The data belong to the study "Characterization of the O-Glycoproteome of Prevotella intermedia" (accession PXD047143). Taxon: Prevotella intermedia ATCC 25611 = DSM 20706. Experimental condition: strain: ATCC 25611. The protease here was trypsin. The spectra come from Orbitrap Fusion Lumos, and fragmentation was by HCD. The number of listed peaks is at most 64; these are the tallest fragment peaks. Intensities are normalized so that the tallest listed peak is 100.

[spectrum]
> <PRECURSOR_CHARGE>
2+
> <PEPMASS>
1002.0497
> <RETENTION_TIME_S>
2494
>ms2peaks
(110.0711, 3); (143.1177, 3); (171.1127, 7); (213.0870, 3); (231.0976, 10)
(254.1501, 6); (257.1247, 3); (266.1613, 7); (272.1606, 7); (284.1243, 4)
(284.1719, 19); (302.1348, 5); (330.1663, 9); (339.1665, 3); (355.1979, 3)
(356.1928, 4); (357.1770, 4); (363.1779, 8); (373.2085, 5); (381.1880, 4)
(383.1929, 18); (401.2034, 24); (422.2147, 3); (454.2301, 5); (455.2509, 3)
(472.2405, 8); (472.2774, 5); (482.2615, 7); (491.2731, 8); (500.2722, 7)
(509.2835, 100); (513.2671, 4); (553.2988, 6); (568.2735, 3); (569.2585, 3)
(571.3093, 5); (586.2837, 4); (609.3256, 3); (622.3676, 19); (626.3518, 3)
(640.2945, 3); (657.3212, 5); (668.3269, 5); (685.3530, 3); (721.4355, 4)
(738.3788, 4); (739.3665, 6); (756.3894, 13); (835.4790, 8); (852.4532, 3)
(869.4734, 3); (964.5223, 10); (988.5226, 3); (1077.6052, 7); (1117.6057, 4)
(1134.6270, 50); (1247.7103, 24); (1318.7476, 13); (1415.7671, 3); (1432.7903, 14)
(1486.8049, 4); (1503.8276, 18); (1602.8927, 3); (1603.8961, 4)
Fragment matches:
y(2) 284.1719
y(4) 509.2835
y(5) 622.3676
y(6) 721.4355
y(7) 835.4790
y(8) 964.5223
y(9) 1077.6052
y(10) 1134.6270
y(11) 1247.7103
y(12) 1318.7476
y(13) 1432.7903
y(14) 1503.8276
y(15) 1602.8927
b(2) 171.1127
b(3) 272.1606
b(4) 401.2034
b(5) 500.2722
b(6) 571.3093
b(7) 685.3530
b(8) 756.3894
b(9) 869.4734
y(2)-H2O 266.1613
y(4)-H2O 491.2731
y(10)-NH3 1117.6057
y(13)-NH3 1415.7671
y(14)-NH3 1486.8049
b(3)-H2O 254.1501
b(4)-H2O 383.1929
b(5)-H2O 482.2615
b(6)-H2O 553.2988
b(7)-NH3 668.3269
b(8)-H2O 738.3788
b(8)-NH3 739.3665
b(9)-NH3 852.4532
a(2) 143.1177
a(4) 373.2085
a(5) 472.2774
TE-H2O internal 213.0870
TE internal 231.0976
ANA internal 257.1247
ATE-H2O internal 284.1243
ATE internal 302.1348
TEV internal 330.1663
LEN-H2O internal 339.1665
VANA internal 356.1928
LEN internal 357.1770
PQH internal 363.1779
imm(H) 110.0711
y(15) iso1 1603.8961
Match: VATEVANAIGLENVLPQHK
Confidence: 0.99
PTMs: none | Precursor mass error: +0.1 ppm | Share of listed intensity explained: 90% | Bond coverage: 15 of 18 | Stretches of unproven order: V1-A2, P16-Q17, H18-K19